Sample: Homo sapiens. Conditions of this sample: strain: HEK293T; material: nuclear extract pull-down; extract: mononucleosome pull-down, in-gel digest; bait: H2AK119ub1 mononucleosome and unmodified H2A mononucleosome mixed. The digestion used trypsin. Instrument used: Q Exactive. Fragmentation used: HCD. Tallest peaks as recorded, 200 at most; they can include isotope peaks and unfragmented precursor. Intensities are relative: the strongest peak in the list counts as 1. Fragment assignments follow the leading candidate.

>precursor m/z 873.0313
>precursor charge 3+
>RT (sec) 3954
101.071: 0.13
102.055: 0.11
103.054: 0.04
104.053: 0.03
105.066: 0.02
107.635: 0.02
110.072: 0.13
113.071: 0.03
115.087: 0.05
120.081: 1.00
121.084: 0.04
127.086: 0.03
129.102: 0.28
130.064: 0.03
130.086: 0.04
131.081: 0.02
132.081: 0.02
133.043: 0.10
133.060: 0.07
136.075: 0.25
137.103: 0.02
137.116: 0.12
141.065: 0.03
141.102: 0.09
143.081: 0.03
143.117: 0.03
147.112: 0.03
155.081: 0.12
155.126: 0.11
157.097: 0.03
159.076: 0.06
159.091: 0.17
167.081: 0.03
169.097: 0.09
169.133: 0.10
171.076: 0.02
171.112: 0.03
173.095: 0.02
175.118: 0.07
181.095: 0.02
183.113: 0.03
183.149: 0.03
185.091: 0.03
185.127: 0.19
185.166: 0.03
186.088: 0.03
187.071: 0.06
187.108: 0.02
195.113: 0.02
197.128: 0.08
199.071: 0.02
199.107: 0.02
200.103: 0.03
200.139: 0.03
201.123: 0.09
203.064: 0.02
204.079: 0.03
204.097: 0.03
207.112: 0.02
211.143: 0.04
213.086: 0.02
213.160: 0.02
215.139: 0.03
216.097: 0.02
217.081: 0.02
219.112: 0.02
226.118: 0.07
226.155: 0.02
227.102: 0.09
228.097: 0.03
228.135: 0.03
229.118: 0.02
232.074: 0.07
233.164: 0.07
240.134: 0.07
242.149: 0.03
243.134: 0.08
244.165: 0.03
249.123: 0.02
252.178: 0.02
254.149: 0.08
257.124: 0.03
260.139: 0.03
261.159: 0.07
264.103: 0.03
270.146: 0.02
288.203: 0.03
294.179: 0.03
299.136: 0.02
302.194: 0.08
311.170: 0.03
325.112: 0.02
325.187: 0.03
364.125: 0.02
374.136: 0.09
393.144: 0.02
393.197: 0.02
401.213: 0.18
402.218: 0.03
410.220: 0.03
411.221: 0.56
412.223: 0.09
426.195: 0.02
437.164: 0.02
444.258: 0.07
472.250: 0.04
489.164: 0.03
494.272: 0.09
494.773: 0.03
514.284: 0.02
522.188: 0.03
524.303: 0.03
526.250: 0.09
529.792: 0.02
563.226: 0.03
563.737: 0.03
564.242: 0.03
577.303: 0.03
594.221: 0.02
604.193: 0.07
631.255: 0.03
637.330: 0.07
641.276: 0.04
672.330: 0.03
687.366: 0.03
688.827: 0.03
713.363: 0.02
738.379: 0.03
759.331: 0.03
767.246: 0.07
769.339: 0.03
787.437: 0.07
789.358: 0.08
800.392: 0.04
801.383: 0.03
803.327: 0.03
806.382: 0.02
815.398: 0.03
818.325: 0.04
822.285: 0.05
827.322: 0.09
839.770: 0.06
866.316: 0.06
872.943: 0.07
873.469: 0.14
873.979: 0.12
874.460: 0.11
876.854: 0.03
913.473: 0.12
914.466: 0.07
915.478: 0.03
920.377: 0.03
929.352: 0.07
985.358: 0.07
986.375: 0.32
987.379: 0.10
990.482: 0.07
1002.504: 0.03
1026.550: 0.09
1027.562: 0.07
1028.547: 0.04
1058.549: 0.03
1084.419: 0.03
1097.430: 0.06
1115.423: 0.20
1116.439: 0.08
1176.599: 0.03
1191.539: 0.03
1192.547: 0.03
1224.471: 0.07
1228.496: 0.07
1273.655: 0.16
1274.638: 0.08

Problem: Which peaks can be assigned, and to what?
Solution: 185.127 y1 | 411.221 y3 | 526.250 y4 | 641.276 y5 | 769.339 y6 | 929.352 y7 | 986.375 y8 | 1115.423 y9 | 1228.496 y10 | 219.112 b2 | 822.285 b7 | 985.358 b8 | 1084.419 b9 | 1097.430 y9-H2O | 1224.471 b11-H2O | 374.136 internal PEM[+15.9949] | 489.164 internal PEM[+15.9949]D | 604.193 internal PEM[+15.9949]DD | 101.071 imm. Q | 102.055 imm. E | 104.053 imm. M | 120.081 imm. F | 133.043 imm. C(cam) | 136.075 imm. Y | 121.084 imm. F 13C | 412.223 y3 13C | 987.379 y8 13C

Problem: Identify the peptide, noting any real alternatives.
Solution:
1) FAPEM[+15.9949]DDYVGTFLEGC[+57.0215]QDDPER[+10.0083] (prob. 0.95)